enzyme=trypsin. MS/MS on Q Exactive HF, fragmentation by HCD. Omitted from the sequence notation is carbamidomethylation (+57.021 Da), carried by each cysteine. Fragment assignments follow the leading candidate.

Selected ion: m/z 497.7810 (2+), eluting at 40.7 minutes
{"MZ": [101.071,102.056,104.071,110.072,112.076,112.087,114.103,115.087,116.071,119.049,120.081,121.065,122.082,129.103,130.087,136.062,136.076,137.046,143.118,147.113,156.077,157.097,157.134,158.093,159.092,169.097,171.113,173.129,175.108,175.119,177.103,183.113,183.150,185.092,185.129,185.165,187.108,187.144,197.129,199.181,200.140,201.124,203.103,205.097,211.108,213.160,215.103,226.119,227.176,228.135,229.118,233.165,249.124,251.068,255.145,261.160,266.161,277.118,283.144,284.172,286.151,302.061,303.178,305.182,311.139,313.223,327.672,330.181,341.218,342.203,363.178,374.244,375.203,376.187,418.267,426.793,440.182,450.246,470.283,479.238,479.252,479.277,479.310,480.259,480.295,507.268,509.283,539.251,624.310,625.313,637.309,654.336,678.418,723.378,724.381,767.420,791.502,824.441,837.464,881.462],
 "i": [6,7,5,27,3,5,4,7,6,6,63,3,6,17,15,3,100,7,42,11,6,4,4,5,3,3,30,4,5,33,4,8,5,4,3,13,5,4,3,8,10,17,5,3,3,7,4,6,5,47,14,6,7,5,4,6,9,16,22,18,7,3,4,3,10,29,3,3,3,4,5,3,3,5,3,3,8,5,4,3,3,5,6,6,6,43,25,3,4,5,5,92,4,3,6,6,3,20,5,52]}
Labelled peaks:
ion	m/z
y_1 +R	175.119
y_2 +Q	303.178
y_3 +F	450.246
y_4 +G	507.268
y_5 +F	654.336
y_5++	327.672
y_6 +I	767.420
y_7 +G	824.441
y_8 +G	881.462
b_2 +LG	171.113
b_3 +G	228.135
b_4 +I	341.218
y_1-NH3	158.093
y_2-NH3	286.151
y_5-NH3	637.309
a_2	143.118
a_3	200.140
a_4	313.223
int. FG-CO	177.103
int. FG	205.097
int. IF-CO	233.165
int. IF	261.160
int. GGIF	375.203
Imm-Q	101.071
Imm-R-NH3	112.087
Imm-F	120.081
Interpretation: LGGIFGFQR - low, 50%; else IGGIFGFQR - low, 50%
Neutral mass: 993.547 Da